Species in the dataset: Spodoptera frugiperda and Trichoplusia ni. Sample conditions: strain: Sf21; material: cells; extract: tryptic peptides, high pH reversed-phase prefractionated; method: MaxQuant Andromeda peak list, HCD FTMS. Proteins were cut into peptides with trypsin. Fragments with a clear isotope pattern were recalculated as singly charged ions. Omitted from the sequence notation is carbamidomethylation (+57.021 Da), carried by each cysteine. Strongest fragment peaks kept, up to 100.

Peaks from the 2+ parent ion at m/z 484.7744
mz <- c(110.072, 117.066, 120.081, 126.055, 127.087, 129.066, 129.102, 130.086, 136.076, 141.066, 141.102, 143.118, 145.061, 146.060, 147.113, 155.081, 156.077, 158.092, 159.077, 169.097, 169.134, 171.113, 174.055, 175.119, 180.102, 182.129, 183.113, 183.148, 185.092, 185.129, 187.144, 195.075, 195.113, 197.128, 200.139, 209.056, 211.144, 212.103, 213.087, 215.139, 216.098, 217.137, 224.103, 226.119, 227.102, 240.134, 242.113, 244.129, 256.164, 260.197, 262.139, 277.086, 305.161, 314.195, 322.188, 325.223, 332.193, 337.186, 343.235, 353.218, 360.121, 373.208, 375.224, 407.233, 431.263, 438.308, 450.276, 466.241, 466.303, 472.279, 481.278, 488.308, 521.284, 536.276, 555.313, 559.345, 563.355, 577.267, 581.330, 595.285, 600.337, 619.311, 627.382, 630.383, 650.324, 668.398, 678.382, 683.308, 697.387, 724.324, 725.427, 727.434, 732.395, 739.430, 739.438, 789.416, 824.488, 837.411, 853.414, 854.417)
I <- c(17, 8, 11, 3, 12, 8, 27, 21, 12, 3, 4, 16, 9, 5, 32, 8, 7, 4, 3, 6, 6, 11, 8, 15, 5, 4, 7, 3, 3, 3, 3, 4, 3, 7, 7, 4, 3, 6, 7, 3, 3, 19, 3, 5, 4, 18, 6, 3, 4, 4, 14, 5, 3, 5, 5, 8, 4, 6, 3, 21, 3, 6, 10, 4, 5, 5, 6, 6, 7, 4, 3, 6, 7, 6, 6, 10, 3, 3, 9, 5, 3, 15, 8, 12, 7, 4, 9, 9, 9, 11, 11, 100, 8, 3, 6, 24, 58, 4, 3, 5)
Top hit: SGPPAALLDK - confident, 99%
PTMs: none
Chemical formula: C43H73N11O14
Precursor error: +0.4 ppm
Matched intensity: 43%
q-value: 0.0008
Measured neutral mass: 967.534 Da
Assignments: 117.066 a2, 129.102 y1-H2O, 130.086 y1-NH3, 145.061 b2, 147.113 y1, 224.103 b3-H2O, 240.134 internal-PAA, 242.113 b3, 244.129 y2-H2O, 256.164 internal-AAL, 262.139 y2, 337.186 internal-PPAA, 353.218 internal-PAAL, 375.224 y3, 466.303 internal-PAALL, 488.308 y4, 559.345 y5, 563.355 internal-PPAALL, 581.330 internal-PAALLD, 630.383 y6, 727.434 y7, 824.488 y8